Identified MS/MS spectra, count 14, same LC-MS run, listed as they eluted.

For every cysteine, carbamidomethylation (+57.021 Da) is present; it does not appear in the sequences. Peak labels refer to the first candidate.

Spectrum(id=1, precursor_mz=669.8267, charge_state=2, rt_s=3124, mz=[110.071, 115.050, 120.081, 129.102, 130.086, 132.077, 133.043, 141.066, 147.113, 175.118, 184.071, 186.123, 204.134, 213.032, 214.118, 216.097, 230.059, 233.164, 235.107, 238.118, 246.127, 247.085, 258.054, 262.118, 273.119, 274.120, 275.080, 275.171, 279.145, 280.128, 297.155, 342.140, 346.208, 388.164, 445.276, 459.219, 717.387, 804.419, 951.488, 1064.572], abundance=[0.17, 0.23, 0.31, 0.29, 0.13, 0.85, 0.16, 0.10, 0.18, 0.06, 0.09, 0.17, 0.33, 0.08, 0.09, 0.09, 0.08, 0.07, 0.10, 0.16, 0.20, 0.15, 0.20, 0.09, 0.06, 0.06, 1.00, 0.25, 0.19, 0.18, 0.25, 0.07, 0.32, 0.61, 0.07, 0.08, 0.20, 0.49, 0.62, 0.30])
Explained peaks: [(120.081, "immonium F"), (129.102, "y1-18"), (130.086, "y1-17"), (133.043, "immonium C(cam)"), (147.113, "y1"), (186.123, "y2-18"), (204.134, "y2"), (214.118, "NV internal"), (216.097, "TN internal"), (235.107, "FS internal"), (246.127, "CL-28 internal"), (247.085, "a2"), (258.054, "b2-17"), (273.119, "GTN internal"), (274.120, "CL internal"), (275.080, "b2"), (275.171, "y3"), (346.208, "y4"), (388.164, "b3"), (445.276, "y5"), (717.387, "y8"), (804.419, "y9"), (951.488, "y10"), (1064.572, "y11")]
Match: NCLFSGTNVAAGK [0.99]
Calculated mass: 1337.6398 Da

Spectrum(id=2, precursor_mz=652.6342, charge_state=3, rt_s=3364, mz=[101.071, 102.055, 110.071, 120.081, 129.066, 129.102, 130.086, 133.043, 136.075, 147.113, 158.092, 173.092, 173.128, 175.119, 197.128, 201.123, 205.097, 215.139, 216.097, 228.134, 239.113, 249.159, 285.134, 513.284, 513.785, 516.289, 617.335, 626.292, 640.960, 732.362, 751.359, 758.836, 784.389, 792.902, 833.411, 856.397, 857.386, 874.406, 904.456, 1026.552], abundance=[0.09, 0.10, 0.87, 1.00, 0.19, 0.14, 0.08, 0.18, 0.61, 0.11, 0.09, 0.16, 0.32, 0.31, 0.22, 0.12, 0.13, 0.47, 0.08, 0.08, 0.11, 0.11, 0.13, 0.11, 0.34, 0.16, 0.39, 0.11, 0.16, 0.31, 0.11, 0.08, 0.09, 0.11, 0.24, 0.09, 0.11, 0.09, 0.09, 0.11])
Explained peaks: [(102.055, "a1"), (110.071, "immonium H"), (120.081, "immonium F"), (133.043, "immonium C(cam)"), (136.075, "immonium Y"), (158.092, "y1-17"), (173.092, "AT internal"), (175.119, "y1"), (215.139, "a2"), (216.097, "TN internal"), (228.134, "NI internal"), (239.113, "TH internal"), (285.134, "HF internal"), (516.289, "y4"), (617.335, "y5"), (626.292, "b5-18"), (732.362, "y6"), (833.411, "y7"), (857.386, "y14^2"), (874.406, "b7-18"), (904.456, "y8")]
Match: EIYTHFTCATDTNNIR [0.90]
Calculated mass: 1954.8843 Da

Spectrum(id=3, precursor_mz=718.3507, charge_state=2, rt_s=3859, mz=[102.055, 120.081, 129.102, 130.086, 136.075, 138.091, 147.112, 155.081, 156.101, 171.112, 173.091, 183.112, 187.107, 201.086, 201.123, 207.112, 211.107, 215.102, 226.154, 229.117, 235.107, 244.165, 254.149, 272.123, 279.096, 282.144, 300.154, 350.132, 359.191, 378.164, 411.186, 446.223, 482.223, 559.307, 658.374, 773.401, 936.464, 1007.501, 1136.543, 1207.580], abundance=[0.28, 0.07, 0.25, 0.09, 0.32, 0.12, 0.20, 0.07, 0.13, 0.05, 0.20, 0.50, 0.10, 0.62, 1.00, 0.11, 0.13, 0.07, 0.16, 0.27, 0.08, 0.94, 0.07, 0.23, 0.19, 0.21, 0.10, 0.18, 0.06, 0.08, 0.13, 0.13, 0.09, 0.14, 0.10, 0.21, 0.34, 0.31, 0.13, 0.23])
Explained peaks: [(102.055, "a1"), (129.102, "y1-18"), (130.086, "y1-17"), (136.075, "immonium Y"), (147.112, "y1"), (171.112, "VA internal"), (173.091, "AE-28 internal"), (187.107, "DV-28 internal"), (201.086, "AE internal"), (201.123, "a2"), (207.112, "AY-28 internal"), (211.107, "b2-18"), (215.102, "DV internal"), (226.154, "y2-18"), (229.117, "b2"), (235.107, "AY internal"), (244.165, "y2"), (272.123, "AEA internal"), (279.096, "YD internal"), (282.144, "b3-18"), (300.154, "b3"), (350.132, "AYD internal"), (359.191, "y3"), (378.164, "YDV internal"), (411.186, "b4-18"), (446.223, "y4"), (482.223, "b5-18"), (559.307, "y5"), (658.374, "y6"), (773.401, "y7"), (936.464, "y8"), (1007.501, "y9"), (1136.543, "y10"), (1207.580, "y11")]
Match: EVAEAYDVLSDPK [0.99]
Calculated mass: 1434.6878 Da

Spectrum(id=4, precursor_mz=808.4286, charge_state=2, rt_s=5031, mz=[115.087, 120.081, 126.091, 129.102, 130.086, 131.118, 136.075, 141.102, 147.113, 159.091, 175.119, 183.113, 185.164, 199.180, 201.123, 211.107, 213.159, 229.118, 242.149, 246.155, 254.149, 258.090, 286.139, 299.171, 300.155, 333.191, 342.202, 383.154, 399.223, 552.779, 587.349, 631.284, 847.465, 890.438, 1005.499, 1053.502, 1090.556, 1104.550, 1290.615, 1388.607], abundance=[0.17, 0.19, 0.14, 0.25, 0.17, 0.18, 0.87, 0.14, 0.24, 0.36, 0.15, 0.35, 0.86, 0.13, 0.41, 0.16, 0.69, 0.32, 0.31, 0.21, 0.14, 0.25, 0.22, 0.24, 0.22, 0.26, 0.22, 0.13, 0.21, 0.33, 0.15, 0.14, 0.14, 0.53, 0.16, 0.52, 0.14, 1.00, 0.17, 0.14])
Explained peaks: [(129.102, "y1-18"), (130.086, "y1-17"), (147.113, "y1"), (159.091, "immonium W"), (185.164, "a2"), (201.123, "LD-28 internal"), (213.159, "b2"), (229.118, "LD internal"), (258.090, "PC internal"), (300.155, "LDA internal"), (333.191, "y2"), (342.202, "LLD internal"), (552.779, "y10^2"), (847.465, "y8"), (1053.502, "b11-18"), (1104.550, "y10"), (1290.615, "y12")]
Match: VLLDAPCSGTGVIWK [0.90]
Calculated mass: 1614.8440 Da

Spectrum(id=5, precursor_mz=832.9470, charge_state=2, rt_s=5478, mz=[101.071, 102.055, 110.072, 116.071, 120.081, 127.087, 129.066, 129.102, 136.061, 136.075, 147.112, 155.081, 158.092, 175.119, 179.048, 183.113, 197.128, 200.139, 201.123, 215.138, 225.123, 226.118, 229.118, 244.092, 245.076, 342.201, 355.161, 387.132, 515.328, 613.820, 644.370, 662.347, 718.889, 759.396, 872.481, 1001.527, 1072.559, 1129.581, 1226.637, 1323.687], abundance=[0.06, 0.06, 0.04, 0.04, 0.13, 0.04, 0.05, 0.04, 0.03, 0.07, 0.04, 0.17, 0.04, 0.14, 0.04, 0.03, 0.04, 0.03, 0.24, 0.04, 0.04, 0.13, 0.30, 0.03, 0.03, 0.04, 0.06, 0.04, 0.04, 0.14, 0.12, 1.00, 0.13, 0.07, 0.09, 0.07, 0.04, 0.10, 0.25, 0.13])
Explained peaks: [(101.071, "GA-28 internal"), (102.055, "immonium E"), (127.087, "PG-28 internal"), (129.066, "GA internal"), (155.081, "PG internal"), (158.092, "y1-17"), (175.119, "y1"), (201.123, "a2"), (226.118, "PGA internal"), (229.118, "b2"), (244.092, "EN internal"), (245.076, "DE internal"), (342.201, "b3"), (355.161, "PGAE internal"), (515.328, "y4"), (613.820, "y11^2"), (644.370, "y5"), (662.347, "y12^2"), (718.889, "y13^2"), (759.396, "y6"), (872.481, "y7"), (1001.527, "y8"), (1072.559, "y9"), (1129.581, "y10"), (1226.637, "y11"), (1323.687, "y12")]
Match: VELPPGAELDENLLR [0.99]
Calculated mass: 1663.8781 Da

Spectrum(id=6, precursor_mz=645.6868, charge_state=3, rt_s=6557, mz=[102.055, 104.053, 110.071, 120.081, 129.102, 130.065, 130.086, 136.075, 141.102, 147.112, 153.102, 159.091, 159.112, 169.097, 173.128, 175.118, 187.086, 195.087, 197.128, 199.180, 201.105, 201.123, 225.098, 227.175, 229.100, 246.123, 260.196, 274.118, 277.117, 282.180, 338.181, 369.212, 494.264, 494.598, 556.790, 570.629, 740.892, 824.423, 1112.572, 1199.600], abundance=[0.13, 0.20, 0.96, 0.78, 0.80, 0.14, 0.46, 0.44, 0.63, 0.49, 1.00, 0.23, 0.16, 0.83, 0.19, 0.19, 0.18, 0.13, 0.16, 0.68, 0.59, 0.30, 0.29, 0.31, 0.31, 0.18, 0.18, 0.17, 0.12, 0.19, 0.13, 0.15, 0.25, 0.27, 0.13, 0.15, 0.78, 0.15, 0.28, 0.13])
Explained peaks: [(102.055, "immonium E"), (104.053, "immonium M"), (110.071, "immonium H"), (129.102, "y1-18"), (130.086, "y1-17"), (147.112, "y1"), (199.180, "a2"), (227.175, "b2"), (282.180, "PAL internal"), (369.212, "PALS internal"), (556.790, "y10^2"), (740.892, "y14^2"), (1112.572, "y10"), (1199.600, "y11")]
Match: LIPMPALSPTMEHGTIVK [0.90]
Calculated mass: 1934.0369 Da

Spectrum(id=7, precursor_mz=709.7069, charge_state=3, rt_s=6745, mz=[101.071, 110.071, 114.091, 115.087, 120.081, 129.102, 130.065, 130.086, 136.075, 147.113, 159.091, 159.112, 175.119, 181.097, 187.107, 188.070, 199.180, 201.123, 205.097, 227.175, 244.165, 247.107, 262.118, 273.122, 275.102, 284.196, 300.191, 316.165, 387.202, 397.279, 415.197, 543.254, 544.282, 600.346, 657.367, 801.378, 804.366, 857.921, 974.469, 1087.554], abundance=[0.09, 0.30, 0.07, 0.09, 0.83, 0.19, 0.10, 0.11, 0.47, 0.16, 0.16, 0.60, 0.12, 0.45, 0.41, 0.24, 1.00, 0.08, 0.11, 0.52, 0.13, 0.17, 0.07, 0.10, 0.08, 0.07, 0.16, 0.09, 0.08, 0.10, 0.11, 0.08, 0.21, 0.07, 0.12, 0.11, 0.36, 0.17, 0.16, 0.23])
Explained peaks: [(101.071, "immonium Q"), (110.071, "immonium H"), (120.081, "immonium F"), (129.102, "y1-18"), (130.086, "y1-17"), (147.113, "y1"), (159.112, "a2"), (187.107, "b2"), (300.191, "b3"), (801.378, "y15^2"), (857.921, "y16^2")]
Match: SVLIISTDPAHNISDAFAQK [0.90]
Calculated mass: 2126.1008 Da

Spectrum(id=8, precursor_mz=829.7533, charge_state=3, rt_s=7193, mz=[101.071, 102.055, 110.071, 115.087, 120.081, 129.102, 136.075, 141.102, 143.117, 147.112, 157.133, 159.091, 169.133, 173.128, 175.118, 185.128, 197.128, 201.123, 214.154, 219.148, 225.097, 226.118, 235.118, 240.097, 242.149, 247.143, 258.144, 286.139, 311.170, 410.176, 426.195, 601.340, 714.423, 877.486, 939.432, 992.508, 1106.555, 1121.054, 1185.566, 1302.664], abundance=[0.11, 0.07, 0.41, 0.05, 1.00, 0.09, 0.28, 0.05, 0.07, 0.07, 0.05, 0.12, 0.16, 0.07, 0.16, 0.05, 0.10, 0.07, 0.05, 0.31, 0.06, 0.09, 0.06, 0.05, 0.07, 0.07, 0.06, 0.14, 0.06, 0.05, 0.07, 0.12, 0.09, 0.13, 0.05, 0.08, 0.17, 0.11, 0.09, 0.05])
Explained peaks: [(101.071, "immonium Q"), (110.071, "immonium H"), (120.081, "immonium F"), (136.075, "immonium Y"), (169.133, "PV-28 internal"), (175.118, "y1"), (197.128, "PV internal"), (214.154, "IQ-28 internal"), (219.148, "a2"), (225.097, "HS internal"), (226.118, "QP internal"), (242.149, "IQ internal"), (247.143, "b2"), (286.139, "DGL internal"), (311.170, "PVN internal"), (410.176, "HSGQ internal"), (426.195, "PVND internal"), (601.340, "y5"), (714.423, "y6"), (877.486, "y7"), (992.508, "y8"), (1106.555, "y9"), (1121.054, "y20^2"), (1185.566, "b11"), (1302.664, "y11")]
Match: FVDGLMIHSGQPVNDYIQQAVR [0.90]
Calculated mass: 2486.2376 Da

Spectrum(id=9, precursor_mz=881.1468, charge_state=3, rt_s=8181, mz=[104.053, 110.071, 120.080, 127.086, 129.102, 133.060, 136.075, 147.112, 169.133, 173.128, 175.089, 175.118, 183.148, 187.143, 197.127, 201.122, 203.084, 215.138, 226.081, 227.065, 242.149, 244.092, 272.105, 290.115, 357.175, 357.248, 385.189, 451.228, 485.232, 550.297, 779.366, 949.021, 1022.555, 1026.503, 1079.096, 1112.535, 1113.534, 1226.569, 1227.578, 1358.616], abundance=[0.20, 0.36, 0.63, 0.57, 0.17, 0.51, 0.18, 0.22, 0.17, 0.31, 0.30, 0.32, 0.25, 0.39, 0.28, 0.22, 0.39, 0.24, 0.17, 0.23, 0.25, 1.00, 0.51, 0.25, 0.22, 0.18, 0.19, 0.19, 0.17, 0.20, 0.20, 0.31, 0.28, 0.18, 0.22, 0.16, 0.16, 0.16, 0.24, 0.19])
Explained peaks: [(110.071, "immonium H"), (120.080, "immonium F"), (129.102, "y1-18"), (147.112, "y1"), (226.081, "b2-18"), (227.065, "b2-17"), (244.092, "b2"), (357.175, "b3"), (357.248, "y3"), (485.232, "b4"), (949.021, "y17^2"), (1022.555, "y18^2"), (1079.096, "y19^2")]
Match: DQLQIFPEEHPVLLTEAPLNPLK [0.90]
Calculated mass: 2640.4163 Da
Likely co-fragmented peptide: AMSIMNSFVNDVFER (2+), giving y1 175.118, b2 203.084, b3 290.115, y3 451.228, y4 550.297, y6 779.366, y9 1112.535, y10 1226.569

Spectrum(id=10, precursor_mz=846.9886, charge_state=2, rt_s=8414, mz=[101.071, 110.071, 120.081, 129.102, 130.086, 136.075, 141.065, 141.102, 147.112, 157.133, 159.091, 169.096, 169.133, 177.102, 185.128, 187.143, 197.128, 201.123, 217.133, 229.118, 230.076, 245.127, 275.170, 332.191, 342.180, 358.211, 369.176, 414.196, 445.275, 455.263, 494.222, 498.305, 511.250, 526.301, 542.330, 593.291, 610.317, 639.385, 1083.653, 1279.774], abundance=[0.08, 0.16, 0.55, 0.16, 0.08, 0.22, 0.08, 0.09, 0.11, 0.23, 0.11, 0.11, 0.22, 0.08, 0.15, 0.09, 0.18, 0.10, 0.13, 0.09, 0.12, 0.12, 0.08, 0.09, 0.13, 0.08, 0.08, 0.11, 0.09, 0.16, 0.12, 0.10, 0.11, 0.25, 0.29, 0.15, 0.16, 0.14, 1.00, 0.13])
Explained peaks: [(120.081, "immonium F"), (129.102, "y1-18"), (130.086, "y1-17"), (147.112, "y1"), (157.133, "a2"), (169.133, "PV-28 internal"), (185.128, "b2"), (197.128, "PV internal"), (201.123, "y2-17"), (217.133, "PF-28 internal"), (229.118, "LD internal"), (230.076, "DN internal"), (245.127, "PF internal"), (275.170, "y3"), (332.191, "y4"), (342.180, "PPF internal"), (358.211, "PFL internal"), (414.196, "b4"), (445.275, "y5"), (455.263, "PPFL internal"), (494.222, "b5-17"), (511.250, "b5"), (526.301, "PPFLA internal"), (542.330, "y11^2"), (593.291, "b6-17"), (610.317, "b6"), (639.385, "PPFLAI internal"), (1083.653, "y11"), (1279.774, "y13")]
Match: ALDNPVPPFLAILGGAK [0.99]
Calculated mass: 1691.9610 Da

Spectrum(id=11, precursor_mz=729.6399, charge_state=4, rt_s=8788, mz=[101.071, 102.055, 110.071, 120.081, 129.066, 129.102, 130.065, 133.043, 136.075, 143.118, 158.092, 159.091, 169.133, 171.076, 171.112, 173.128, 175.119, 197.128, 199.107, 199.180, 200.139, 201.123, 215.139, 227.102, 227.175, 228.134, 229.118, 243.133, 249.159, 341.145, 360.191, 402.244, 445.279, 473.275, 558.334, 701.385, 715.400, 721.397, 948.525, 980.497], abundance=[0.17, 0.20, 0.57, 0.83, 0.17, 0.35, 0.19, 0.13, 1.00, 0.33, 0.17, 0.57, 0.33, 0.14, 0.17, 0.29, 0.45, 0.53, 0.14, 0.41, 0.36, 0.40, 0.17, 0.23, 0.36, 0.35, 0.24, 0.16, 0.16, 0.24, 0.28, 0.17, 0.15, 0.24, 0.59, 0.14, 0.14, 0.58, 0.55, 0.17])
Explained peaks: [(101.071, "immonium Q"), (102.055, "immonium E"), (133.043, "immonium C(cam)"), (136.075, "immonium Y"), (158.092, "y1-17"), (175.119, "y1"), (199.180, "a2"), (227.175, "b2"), (228.134, "AVG internal"), (341.145, "PEN internal"), (360.191, "PVY internal"), (402.244, "y3"), (473.275, "PVYL internal"), (558.334, "y5"), (701.385, "PVYLVE internal"), (715.400, "b6"), (721.397, "y6"), (948.525, "y9")]
Match: LLEPVYLVEIQCPENAVGGIYGVLNR [0.90]
Calculated mass: 2914.5263 Da

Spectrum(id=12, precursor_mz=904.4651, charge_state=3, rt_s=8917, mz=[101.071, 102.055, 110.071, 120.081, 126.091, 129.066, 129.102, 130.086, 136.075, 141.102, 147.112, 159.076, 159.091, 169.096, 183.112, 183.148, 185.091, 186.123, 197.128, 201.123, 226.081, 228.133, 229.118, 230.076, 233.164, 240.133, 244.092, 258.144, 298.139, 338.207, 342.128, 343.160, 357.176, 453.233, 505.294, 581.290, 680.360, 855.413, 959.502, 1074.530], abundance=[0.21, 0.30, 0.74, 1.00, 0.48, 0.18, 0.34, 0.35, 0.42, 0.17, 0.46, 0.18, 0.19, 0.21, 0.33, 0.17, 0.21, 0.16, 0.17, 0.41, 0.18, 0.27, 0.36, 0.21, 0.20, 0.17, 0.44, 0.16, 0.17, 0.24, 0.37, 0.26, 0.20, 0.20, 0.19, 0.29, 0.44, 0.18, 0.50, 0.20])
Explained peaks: [(101.071, "immonium Q"), (102.055, "immonium E"), (129.102, "y1-18"), (130.086, "y1-17"), (147.112, "y1"), (197.128, "a2"), (201.123, "y4-17^2"), (338.207, "b3"), (342.128, "DPE internal"), (343.160, "DQV internal"), (357.176, "IDQ internal"), (453.233, "b4"), (505.294, "y5"), (581.290, "b5"), (680.360, "b6"), (959.502, "y9"), (1074.530, "y10")]
Match: [-17.0265]-QLIDQVVQTALSETQDPEDISATVK [0.90]
Calculated mass: 2710.3549 Da

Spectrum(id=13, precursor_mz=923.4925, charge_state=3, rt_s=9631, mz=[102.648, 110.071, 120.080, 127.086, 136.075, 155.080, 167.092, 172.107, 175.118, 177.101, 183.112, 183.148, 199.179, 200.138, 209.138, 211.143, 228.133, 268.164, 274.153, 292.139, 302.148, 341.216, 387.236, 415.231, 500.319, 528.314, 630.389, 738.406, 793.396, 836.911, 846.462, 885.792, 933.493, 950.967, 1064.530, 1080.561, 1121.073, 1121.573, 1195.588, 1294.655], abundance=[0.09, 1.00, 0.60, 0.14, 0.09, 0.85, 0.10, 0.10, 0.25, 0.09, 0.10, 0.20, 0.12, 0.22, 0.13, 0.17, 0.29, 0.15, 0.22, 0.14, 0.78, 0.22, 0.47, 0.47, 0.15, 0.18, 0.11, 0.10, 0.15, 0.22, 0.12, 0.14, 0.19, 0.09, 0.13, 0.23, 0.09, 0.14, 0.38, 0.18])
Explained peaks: [(110.071, "immonium H"), (120.080, "immonium F"), (127.086, "PG-28 internal"), (155.080, "PG internal"), (175.118, "y1"), (183.148, "a2"), (200.138, "IN-28 internal"), (211.143, "b2"), (228.133, "IN internal"), (268.164, "b3"), (292.139, "PGH internal"), (302.148, "PGF internal"), (341.216, "LIN internal"), (387.236, "a4"), (415.231, "b4"), (500.319, "a5"), (528.314, "b5"), (630.389, "y6"), (738.406, "b7-17"), (793.396, "y15^2"), (836.911, "y16^2"), (846.462, "y8"), (885.792, "y25^3"), (933.493, "y9"), (950.967, "y18^2"), (1064.530, "y20^2"), (1080.561, "y10"), (1121.073, "y21^2"), (1121.573, "y21^2+i"), (1195.588, "y11"), (1294.655, "y12")]
Match: LPGFLINLIDSPGHVDFSSEVTAALR [0.99]
Calculated mass: 2767.4545 Da

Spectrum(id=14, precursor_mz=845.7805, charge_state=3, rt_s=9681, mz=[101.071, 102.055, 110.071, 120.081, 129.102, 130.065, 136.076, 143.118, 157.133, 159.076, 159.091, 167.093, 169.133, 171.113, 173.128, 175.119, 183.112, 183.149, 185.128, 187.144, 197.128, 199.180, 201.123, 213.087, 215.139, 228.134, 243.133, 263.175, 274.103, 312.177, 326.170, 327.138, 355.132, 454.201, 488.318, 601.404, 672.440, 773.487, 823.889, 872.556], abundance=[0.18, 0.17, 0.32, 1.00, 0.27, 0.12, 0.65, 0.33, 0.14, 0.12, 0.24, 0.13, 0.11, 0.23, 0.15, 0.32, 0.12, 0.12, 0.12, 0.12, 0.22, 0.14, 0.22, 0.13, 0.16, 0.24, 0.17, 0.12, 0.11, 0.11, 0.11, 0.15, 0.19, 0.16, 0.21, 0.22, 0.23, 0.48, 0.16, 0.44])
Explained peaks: [(102.055, "immonium E"), (136.076, "immonium Y"), (143.118, "a2"), (171.113, "b2"), (175.119, "y1"), (274.103, "SDA internal"), (488.318, "y4"), (601.404, "y5"), (672.440, "y6"), (773.487, "y7"), (872.556, "y8")]
Match: AVSDAAANDYASAIETLVTAISLIR [0.90]
Calculated mass: 2534.3228 Da

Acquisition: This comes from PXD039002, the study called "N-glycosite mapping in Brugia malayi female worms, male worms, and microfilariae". Species sampled: Brugia malayi. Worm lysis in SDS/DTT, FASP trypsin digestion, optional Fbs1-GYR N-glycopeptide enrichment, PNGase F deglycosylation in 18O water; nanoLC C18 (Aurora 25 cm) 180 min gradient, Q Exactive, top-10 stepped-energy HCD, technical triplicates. Sample details: material: microfilariae; time: microfilariae; treatment: PNGase F deglycosylation in 18O water; extract: total tryptic peptides (no enrichment). The protein sample was treated with trypsin for digestion. Instrument used: Q Exactive. Fragmentation used: HCD.